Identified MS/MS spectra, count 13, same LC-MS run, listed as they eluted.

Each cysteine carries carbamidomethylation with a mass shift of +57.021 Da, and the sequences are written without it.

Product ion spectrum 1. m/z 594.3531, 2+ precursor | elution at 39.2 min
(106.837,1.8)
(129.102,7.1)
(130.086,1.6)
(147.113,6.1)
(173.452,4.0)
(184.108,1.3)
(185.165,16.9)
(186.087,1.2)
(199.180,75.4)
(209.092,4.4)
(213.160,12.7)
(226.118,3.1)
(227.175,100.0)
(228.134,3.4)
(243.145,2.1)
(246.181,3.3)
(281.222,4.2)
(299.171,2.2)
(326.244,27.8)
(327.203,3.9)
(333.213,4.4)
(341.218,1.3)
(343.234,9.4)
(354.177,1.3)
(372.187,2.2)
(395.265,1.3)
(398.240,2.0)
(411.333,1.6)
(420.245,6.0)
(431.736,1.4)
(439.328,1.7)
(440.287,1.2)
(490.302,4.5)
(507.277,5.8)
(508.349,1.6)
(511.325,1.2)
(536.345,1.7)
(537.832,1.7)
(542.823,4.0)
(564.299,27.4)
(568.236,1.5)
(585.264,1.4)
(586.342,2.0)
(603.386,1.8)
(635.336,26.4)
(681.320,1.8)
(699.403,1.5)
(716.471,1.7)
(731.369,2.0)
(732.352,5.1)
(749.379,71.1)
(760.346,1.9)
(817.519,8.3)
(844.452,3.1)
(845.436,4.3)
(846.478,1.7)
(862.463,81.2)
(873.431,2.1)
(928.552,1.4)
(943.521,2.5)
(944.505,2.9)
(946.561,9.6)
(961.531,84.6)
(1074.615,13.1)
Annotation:
147.11,y1
246.18,y2
333.21,y3
420.25,y4
507.28,y5
564.30,y6
635.34,y7
749.38,y8
862.46,y9
431.74,y9^2
961.53,y10
1074.62,y11
227.18,b2
326.24,b3
439.33,b4
129.10,y1-H2O
130.09,y1-NH3
731.37,y8-H2O
732.35,y8-NH3
844.45,y9-H2O
845.44,y9-NH3
943.52,y10-H2O
944.51,y10-NH3
536.35,b5-NH3
199.18,a2
411.33,a4
185.17,internal-LV-CO
186.09,internal-NA
213.16,internal-LV
228.13,internal-LN
299.17,internal-LNA
327.20,internal-VLN
398.24,internal-VLNA
440.29,internal-LVLN
Top hit: ILVLNAGSSSVK (firm)
Another precursor seems to contribute: NKETLIFPVK, charge 2, m/z 594.85; its peaks: b2 243.15, y3 343.23, b3 372.19, y4 490.30, y5 603.39, b6 699.40, y6 716.47, y7 817.52, y8 946.56

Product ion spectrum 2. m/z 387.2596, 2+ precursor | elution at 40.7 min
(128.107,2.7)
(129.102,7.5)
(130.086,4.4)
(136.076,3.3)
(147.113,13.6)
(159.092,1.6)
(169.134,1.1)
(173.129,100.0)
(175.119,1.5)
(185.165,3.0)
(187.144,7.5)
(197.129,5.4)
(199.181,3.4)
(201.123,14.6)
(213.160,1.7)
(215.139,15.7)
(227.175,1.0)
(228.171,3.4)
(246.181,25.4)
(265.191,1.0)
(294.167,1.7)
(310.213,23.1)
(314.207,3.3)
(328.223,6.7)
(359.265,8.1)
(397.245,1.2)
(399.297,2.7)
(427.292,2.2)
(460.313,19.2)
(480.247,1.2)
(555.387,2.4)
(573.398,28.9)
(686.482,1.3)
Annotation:
147.11,y1
246.18,y2
359.27,y3
460.31,y4
573.40,y5
686.48,y6
201.12,b2
314.21,b3
129.10,y1-H2O
130.09,y1-NH3
228.17,y2-H2O
555.39,y5-H2O
397.25,b4-H2O
173.13,a2
185.17,internal-IV-CO
187.14,internal-IT-CO
197.13,internal-IT-H2O
199.18,internal-LI-CO
213.16,internal-IV
215.14,internal-IT
227.18,internal-LI
310.21,internal-LIT-H2O
328.22,internal-LIT
427.29,internal-ITIV
Top hit: SLITIVK (firm)

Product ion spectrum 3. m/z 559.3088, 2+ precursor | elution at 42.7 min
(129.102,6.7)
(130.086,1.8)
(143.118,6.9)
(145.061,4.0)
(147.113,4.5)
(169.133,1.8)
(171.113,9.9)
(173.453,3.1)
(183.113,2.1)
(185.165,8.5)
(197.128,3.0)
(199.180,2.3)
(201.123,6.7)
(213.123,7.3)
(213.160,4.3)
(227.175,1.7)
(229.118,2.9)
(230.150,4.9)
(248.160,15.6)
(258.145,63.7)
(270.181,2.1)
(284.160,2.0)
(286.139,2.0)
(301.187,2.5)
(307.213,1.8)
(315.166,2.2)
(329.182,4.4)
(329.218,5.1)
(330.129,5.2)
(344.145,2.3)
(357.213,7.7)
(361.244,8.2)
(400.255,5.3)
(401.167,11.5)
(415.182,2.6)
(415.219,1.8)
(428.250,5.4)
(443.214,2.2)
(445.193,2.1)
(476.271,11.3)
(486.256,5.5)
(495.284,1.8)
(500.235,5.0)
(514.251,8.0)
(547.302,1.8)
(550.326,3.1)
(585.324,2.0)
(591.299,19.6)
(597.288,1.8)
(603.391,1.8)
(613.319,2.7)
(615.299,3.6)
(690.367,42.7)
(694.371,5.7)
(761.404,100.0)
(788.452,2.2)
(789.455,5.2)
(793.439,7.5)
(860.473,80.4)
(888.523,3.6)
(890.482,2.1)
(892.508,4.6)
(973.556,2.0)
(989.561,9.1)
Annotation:
147.11,y1
248.16,y2
361.24,y3
476.27,y4
591.30,y5
690.37,y6
761.40,y7
860.47,y8
973.56,y9
145.06,b2
258.15,b3
357.21,b4
428.25,b5
129.10,y1-H2O
130.09,y1-NH3
230.15,a3
329.22,a4
400.26,a5
143.12,internal-GI-CO
171.11,internal-GI
185.17,internal-IV-CO
201.12,internal-DI-CO
213.16,internal-IV
229.12,internal-DI
270.18,internal-GIV
286.14,internal-AVD
330.13,internal-VDD
344.15,internal-DDI
401.17,internal-AVDD
443.21,internal-VDDI
445.19,internal-DDIT
Top hit: SGIVAVDDITK (firm)
Another precursor seems to contribute: KPVVFVAAMR, charge 2, m/z 559.33; its peaks: y5 547.30, y6 694.37, y7 793.44, y8 892.51, y9 989.56

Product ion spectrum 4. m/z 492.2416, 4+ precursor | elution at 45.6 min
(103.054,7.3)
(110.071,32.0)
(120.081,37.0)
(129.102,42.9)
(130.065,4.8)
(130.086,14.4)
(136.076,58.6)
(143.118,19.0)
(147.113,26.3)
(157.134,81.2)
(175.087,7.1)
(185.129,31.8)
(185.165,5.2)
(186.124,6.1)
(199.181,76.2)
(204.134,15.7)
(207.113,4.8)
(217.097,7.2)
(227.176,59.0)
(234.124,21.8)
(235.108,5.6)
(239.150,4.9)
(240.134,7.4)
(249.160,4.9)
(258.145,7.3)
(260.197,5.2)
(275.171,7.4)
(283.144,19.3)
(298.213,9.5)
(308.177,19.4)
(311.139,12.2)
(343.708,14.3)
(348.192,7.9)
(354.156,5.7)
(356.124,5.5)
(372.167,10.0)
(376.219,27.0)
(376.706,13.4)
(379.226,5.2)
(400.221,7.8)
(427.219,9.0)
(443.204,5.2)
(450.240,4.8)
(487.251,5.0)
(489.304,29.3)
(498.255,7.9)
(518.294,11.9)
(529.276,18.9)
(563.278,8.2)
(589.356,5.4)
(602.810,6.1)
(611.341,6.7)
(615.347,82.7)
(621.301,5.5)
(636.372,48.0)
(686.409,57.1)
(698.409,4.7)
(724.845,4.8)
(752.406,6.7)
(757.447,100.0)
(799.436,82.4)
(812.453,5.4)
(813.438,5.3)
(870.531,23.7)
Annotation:
147.11,y1
204.13,y2
518.29,y6
615.35,y7
308.18,y7^2
752.41,y8
376.71,y8^2
450.24,y9^2
529.28,y11^2
602.81,y12^2
129.10,y1-H2O
130.09,y1-NH3
186.12,y2-H2O
372.17,b3-H2O
234.12,a2
240.13,internal-GSL-H2O
258.15,internal-GSL
443.20,internal-ASFH
110.07,Imm-H
120.08,Imm-F
Top hit: NFQKEDFASFHPGGSLGK (good)
Another precursor seems to contribute: ILAPSEIIK, charge 2, m/z 492.31; its peaks: b2 227.18, y2 260.20, b3 298.21, y5 589.36, b6 611.34, y6 686.41, y7 757.45, y8 870.53

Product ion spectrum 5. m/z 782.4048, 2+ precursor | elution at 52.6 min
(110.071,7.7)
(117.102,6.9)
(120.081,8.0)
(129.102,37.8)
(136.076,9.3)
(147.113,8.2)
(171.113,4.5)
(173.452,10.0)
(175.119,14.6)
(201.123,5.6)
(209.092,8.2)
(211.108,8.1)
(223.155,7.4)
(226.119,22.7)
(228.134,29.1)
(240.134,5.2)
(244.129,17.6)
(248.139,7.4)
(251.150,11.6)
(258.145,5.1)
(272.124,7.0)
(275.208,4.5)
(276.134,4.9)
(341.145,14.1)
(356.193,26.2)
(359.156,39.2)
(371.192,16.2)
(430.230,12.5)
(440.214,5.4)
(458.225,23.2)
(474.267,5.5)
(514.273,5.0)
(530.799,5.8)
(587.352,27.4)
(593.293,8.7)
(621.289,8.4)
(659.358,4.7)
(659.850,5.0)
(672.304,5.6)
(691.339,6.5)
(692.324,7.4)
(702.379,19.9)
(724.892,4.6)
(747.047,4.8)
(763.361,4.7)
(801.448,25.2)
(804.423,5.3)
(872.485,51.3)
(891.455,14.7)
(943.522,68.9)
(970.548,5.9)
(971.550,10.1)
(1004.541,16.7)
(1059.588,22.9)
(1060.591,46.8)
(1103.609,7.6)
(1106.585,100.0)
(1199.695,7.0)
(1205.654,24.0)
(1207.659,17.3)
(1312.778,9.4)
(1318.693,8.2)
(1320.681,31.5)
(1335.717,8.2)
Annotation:
175.12,y1
474.27,y4
587.35,y5
702.38,y6
801.45,y7
872.49,y8
943.52,y9
1106.59,y10
1205.65,y11
1320.68,y12
724.89,y13^2
244.13,b2
359.16,b3
458.23,b4
621.29,b5
692.32,b6
763.36,b7
226.12,b2-H2O
341.15,b3-H2O
440.21,b4-H2O
430.23,a4
593.29,a5
171.11,internal-AV
136.08,Imm-Y
Top hit: DKDVYAAVDLAVER (firm)

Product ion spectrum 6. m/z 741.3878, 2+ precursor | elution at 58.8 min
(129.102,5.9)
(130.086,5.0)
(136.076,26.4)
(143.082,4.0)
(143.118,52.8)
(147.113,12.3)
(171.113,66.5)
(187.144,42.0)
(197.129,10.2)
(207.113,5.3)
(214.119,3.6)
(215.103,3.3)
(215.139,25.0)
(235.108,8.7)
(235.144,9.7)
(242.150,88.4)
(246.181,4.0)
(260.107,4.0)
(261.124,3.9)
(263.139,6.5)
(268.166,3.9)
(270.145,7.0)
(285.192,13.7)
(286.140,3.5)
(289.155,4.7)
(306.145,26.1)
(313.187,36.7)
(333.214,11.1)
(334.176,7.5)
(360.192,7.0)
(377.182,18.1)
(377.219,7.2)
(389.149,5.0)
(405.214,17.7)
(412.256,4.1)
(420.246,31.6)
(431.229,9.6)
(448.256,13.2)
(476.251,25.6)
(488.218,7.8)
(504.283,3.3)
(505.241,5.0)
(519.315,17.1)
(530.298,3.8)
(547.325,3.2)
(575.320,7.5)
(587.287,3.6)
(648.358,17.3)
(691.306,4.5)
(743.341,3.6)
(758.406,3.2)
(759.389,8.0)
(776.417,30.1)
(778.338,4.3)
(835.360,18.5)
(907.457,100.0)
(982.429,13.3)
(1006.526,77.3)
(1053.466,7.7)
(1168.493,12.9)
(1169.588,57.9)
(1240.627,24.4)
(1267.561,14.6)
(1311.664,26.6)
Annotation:
147.11,y1
246.18,y2
333.21,y3
420.25,y4
519.32,y5
648.36,y6
776.42,y7
907.46,y8
1006.53,y9
1169.59,y10
1240.63,y11
1311.66,y12
171.11,b2
242.15,b3
313.19,b4
476.25,b5
575.32,b6
129.10,y1-H2O
130.09,y1-NH3
758.41,y7-H2O
759.39,y7-NH3
143.12,a2
285.19,a4
448.26,a5
547.33,a6
143.08,internal-AA
207.11,internal-AY-CO
235.11,internal-AY
235.14,internal-YV-CO
260.11,internal-MQ
263.14,internal-YV
306.15,internal-AAY
334.18,internal-AYV
389.15,internal-MQE
405.21,internal-VAAY
488.22,internal-VMQE
136.08,Imm-Y
Top hit: AVAAYVMQEVSSVK (firm)

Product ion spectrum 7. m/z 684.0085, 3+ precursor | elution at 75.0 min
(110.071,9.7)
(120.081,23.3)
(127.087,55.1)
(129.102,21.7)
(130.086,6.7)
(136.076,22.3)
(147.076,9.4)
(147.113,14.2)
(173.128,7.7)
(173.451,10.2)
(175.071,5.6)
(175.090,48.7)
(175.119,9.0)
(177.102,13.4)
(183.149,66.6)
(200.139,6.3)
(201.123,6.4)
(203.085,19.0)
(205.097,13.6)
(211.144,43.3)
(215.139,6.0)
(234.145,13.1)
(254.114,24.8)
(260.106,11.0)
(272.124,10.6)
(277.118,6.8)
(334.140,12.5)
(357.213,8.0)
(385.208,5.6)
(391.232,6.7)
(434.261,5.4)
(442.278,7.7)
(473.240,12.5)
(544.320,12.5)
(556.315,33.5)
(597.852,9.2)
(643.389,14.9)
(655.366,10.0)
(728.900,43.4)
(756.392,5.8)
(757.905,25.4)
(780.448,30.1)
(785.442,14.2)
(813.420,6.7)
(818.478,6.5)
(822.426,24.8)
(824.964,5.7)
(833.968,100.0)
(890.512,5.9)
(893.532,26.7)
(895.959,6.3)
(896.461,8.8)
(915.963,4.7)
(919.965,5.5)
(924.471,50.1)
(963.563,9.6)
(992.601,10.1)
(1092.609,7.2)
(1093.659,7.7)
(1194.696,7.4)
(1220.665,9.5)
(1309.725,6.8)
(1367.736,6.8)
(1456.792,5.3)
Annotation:
147.11,y1
234.15,y2
434.26,y4
963.56,y8
1092.61,y9
1220.67,y10
1367.74,y11
757.91,y12^2
822.43,y13^2
895.96,y14^2
924.47,y15^2
203.09,b2
260.11,b3
129.10,y1-H2O
130.09,y1-NH3
813.42,y13-H2O^2
915.96,y15-NH3^2
175.09,a2
334.14,internal-GFE
120.08,Imm-F
136.08,Imm-Y
896.46,y14^2 13C
Top hit: AMGFEFFQEYRPLSLSK (firm)
Another precursor seems to contribute: SSPLPLFDTTVLHVNAALR, charge 3, m/z 684.38; its peaks: b2 175.07, y1 175.12, b3 272.12, b4 385.21, y5 544.32, y6 643.39, y7 780.45, y8 893.53, y9 992.60, y11 1194.70, y12 1309.73, y13 1456.79

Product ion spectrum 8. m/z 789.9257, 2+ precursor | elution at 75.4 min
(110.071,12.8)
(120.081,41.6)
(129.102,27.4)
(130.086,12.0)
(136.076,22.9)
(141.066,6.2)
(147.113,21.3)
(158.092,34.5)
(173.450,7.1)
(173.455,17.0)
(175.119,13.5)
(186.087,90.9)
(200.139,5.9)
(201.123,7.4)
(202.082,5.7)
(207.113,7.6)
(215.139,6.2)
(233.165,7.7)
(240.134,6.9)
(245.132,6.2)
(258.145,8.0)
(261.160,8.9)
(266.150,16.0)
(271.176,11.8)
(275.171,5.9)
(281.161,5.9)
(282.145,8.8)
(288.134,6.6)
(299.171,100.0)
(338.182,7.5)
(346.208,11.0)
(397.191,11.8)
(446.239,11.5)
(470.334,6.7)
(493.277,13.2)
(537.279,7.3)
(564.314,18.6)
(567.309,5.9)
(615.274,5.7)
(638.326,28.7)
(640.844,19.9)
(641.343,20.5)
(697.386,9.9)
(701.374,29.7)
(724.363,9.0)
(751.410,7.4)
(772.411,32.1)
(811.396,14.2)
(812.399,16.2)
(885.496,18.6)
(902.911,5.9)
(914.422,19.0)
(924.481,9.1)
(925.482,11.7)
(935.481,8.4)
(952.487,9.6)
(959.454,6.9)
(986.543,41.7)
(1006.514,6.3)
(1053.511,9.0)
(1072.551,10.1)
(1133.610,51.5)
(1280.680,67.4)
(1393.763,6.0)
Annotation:
147.11,y1
275.17,y2
346.21,y3
493.28,y4
564.31,y5
701.37,y6
772.41,y7
885.50,y8
986.54,y9
1133.61,y10
567.31,y10^2
1280.68,y11
640.84,y11^2
1393.76,y12
697.39,y12^2
186.09,b2
299.17,b3
446.24,b4
129.10,y1-H2O
130.09,y1-NH3
258.15,y2-NH3
281.16,b3-H2O
282.15,b3-NH3
158.09,a2
271.18,a3
215.14,internal-TL
233.17,internal-IF-CO
261.16,internal-IF
110.07,Imm-H
120.08,Imm-F
641.34,y11^2 13C
Top hit: NAIFFTLAHAFAQK (firm)

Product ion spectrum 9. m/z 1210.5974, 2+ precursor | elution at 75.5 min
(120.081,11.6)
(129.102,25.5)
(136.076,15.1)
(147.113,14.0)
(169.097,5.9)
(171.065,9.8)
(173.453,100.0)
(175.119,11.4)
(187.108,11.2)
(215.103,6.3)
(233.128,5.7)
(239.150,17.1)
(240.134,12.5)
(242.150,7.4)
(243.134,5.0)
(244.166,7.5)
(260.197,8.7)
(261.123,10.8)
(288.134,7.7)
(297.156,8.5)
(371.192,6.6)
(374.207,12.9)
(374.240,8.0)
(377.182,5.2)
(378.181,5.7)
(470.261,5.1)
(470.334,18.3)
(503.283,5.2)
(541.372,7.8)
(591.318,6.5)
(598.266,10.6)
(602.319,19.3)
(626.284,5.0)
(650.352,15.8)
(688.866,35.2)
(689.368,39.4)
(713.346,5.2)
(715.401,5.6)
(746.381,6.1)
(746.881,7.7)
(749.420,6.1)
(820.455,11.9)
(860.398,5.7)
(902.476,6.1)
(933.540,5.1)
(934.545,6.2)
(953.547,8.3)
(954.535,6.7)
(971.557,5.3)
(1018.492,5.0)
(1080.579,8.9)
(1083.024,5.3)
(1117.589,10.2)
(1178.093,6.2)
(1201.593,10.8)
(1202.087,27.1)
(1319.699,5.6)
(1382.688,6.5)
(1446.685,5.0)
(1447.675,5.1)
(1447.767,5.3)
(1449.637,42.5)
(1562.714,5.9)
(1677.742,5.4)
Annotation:
147.11,y1
378.18,y3
598.27,y5
1449.64,y12
1562.71,y13
1677.74,y14
971.56,b8
129.10,y1-H2O
239.15,b2-H2O
240.13,b2-NH3
953.55,b8-H2O
954.54,b8-NH3
1201.59,precursor-H2O^2
1202.09,precursor-NH3^2
374.21,internal-PYI
602.32,internal-PYIID
715.40,internal-PYIIDI
120.08,Imm-F
136.08,Imm-Y
Top hit: QKPYIIDIPLYFESDGYACK (good)

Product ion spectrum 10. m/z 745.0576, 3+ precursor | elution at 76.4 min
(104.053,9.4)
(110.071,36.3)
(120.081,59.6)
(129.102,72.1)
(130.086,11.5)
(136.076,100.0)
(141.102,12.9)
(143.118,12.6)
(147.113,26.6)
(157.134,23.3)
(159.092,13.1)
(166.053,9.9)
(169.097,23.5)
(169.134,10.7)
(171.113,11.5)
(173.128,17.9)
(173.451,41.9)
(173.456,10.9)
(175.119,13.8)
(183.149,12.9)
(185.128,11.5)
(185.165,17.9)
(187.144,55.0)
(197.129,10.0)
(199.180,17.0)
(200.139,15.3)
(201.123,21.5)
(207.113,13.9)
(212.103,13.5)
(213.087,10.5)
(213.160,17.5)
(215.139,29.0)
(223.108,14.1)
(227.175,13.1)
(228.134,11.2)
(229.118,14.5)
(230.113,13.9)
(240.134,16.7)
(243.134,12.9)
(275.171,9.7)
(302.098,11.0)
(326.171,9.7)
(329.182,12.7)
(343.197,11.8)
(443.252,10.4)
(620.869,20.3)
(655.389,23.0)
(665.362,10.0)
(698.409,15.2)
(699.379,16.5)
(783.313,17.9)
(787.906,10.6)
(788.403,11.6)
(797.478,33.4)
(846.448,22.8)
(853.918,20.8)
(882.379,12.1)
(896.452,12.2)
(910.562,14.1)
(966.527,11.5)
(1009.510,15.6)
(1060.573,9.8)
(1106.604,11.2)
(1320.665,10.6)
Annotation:
147.11,y1
275.17,y3
665.36,y7
966.53,y10
896.45,y17^2
215.14,b2
329.18,b3
129.10,y1-H2O
130.09,y1-NH3
197.13,b2-H2O
187.14,a2
228.13,internal-GVA
104.05,Imm-M
110.07,Imm-H
120.08,Imm-F
Top hit: TLNLLEESHMVTSISFGVAGK (good)

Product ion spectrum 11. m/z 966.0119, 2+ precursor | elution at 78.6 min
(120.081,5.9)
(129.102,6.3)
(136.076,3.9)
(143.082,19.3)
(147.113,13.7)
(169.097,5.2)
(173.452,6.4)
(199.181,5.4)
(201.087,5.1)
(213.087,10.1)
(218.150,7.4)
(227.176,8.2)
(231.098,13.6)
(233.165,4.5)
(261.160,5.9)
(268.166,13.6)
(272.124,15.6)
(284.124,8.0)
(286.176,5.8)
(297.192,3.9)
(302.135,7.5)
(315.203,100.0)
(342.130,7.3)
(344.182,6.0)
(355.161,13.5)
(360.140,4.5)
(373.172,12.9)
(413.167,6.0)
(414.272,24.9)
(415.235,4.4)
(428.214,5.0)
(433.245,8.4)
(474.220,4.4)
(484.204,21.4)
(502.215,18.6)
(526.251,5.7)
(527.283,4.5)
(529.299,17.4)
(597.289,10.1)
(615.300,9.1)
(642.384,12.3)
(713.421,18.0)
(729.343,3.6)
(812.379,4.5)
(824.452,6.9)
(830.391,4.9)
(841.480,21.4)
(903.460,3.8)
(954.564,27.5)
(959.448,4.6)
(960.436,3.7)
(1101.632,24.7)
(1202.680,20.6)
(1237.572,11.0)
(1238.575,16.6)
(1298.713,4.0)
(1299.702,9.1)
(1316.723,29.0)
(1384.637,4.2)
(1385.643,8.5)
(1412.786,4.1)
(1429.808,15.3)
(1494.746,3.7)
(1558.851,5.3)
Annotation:
147.11,y1
218.15,y2
315.20,y3
414.27,y4
529.30,y5
642.38,y6
713.42,y7
841.48,y8
954.56,y9
1101.63,y10
1202.68,y11
1316.72,y12
1429.81,y13
1558.85,y14
143.08,b2
272.12,b3
373.17,b4
502.22,b5
615.30,b6
729.34,b7
830.39,b8
129.10,y1-H2O
297.19,y3-H2O
824.45,y8-NH3
1298.71,y12-H2O
1299.70,y12-NH3
1412.79,y13-NH3
355.16,b4-H2O
484.20,b5-H2O
597.29,b6-H2O
812.38,b8-H2O
959.45,b9-H2O
960.44,b9-NH3
474.22,a5
169.10,internal-PA
201.09,internal-AE
213.09,internal-ET-H2O
231.10,internal-ET
233.17,internal-FI-CO
261.16,internal-FI
268.17,internal-VPA
284.12,internal-AET-H2O
302.14,internal-AET
342.13,internal-ETE-H2O
344.18,internal-TEL
360.14,internal-ETE
428.21,internal-QALD
120.08,Imm-F
Top hit: AAETELNTFIQALDVPAK (firm)

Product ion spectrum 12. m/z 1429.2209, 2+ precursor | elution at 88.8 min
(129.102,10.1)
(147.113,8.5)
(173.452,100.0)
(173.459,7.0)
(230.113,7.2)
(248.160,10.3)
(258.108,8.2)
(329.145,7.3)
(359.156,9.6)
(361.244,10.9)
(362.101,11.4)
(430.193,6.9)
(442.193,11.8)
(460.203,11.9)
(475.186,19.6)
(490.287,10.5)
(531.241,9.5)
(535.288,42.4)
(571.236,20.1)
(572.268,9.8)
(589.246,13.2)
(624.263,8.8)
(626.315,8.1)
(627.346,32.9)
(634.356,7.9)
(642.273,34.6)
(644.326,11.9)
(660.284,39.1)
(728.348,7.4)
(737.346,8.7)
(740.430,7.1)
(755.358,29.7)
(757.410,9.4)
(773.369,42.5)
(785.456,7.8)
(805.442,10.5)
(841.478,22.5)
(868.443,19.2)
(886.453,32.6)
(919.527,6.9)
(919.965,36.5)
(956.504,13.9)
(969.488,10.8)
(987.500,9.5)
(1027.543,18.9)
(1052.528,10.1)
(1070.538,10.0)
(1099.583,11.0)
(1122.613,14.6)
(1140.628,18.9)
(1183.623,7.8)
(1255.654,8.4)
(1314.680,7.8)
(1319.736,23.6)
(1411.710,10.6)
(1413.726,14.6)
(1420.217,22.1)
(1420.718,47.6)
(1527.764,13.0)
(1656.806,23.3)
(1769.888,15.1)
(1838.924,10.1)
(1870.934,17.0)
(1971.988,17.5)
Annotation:
147.11,y1
248.16,y2
361.24,y3
490.29,y4
627.35,y5
740.43,y6
841.48,y7
956.50,y8
1027.54,y9
1140.63,y10
1255.65,y11
1413.73,y13
1527.76,y14
1656.81,y15
1769.89,y16
1870.93,y17
1971.99,y18
1099.58,y20^2
460.20,b4
589.25,b5
660.28,b6
773.37,b7
886.45,b8
987.50,b9
129.10,y1-H2O
1122.61,y10-H2O
442.19,b4-H2O
571.24,b5-H2O
642.27,b6-H2O
755.36,b7-H2O
868.44,b8-H2O
969.49,b9-H2O
1070.54,b10-H2O
1183.62,b11-H2O
1420.22,precursor-H2O^2
1420.72,precursor-NH3^2
230.11,internal-TQ
258.11,internal-QE
329.15,internal-QEA
359.16,internal-TQE
430.19,internal-TQEA
Top hit: ETTQEALLTTLENGTDIADTIHEITK (firm)

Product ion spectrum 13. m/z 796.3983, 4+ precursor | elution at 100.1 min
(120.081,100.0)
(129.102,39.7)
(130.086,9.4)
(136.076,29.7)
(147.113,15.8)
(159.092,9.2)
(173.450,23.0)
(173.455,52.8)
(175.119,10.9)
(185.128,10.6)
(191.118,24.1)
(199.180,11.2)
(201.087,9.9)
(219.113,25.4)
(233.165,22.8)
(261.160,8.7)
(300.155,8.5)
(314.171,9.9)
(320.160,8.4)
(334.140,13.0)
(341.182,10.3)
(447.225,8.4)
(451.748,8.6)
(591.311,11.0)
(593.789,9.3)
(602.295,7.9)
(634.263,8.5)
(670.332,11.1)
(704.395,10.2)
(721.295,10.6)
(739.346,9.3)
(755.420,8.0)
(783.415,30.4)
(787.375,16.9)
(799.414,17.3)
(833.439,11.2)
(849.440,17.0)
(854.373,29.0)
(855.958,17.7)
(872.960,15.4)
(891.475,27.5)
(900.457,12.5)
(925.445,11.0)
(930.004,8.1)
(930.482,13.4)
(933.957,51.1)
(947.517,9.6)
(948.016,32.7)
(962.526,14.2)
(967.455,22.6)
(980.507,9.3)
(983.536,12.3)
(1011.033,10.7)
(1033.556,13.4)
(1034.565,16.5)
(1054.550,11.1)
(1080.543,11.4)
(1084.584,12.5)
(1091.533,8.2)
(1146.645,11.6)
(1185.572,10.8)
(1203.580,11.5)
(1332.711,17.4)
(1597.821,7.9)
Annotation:
147.11,y1
739.35,y6
854.37,y7
967.46,y8
1080.54,y9
933.96,y16^2
1091.53,y19^2
670.33,b7
783.42,b8
930.48,b9
1203.58,b12
602.30,b12^2
129.10,y1-H2O
130.09,y1-NH3
925.45,y16-NH3^2
1185.57,b12-H2O
755.42,a8
334.14,internal-FAD
341.18,internal-PDK
447.23,internal-IFAD
120.08,Imm-F
Top hit: SFHGLAGIFADSLPDKFGNQLIDQFMADK (good)

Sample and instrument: The study covers Sulfurospirillum multivorans and Sulfurospirillum cavolei NBRC 109482. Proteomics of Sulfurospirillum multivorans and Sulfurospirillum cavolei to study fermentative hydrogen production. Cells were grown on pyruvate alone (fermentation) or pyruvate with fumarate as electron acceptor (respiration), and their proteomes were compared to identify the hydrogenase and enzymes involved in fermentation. The digestion used trypsin. Note that the data were acquired on Orbitrap Fusion with HCD fragmentation.